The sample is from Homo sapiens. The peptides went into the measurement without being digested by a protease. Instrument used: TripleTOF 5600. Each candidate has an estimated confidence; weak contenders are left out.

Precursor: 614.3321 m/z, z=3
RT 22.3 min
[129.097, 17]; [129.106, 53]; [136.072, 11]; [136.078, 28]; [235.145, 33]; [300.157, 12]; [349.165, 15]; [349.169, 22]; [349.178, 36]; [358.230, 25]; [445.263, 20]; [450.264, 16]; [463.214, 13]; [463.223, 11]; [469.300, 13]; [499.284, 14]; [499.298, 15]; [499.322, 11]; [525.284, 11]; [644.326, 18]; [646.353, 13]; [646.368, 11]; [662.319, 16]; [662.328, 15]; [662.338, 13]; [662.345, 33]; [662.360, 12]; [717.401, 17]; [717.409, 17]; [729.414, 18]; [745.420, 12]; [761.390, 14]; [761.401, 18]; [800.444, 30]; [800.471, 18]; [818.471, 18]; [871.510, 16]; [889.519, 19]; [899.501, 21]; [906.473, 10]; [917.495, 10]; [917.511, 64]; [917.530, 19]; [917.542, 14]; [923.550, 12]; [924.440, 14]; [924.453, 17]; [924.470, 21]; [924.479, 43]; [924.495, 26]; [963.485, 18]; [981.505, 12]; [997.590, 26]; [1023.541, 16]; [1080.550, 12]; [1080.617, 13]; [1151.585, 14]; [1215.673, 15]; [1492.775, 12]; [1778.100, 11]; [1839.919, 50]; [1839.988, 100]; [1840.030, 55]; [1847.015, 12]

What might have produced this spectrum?
RVKDFATVYVEAIKDS
Assignment confidence: confident, 99%
Competing matches: n/a

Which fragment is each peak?
y3 +KDS	349.169
y6 +EAI	662.338
y7 +V	761.401
y8 +Y	924.470
y9 +V	1023.541
b4	499.298
b5 +F	646.368
b6 +A	717.401
b8 +TV	917.511
y6-18	644.326
y8-18	906.473
b7-18	800.444
b8-18	899.501
b8-18(2+)	450.264
a8	889.519
int. VEA	300.157
immonium Y	136.078

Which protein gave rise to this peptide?
Apolipoprotein A-I (APOA1, P15497, Bos taurus), residues 33 to 48.

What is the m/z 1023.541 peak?
The peak at m/z 1023.541 comes from y9, that is, the last 9 residues (VYVEAIKDS), charge 1+.

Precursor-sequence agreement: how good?
+0.8 ppm, based on a calculated m/z of 614.3316.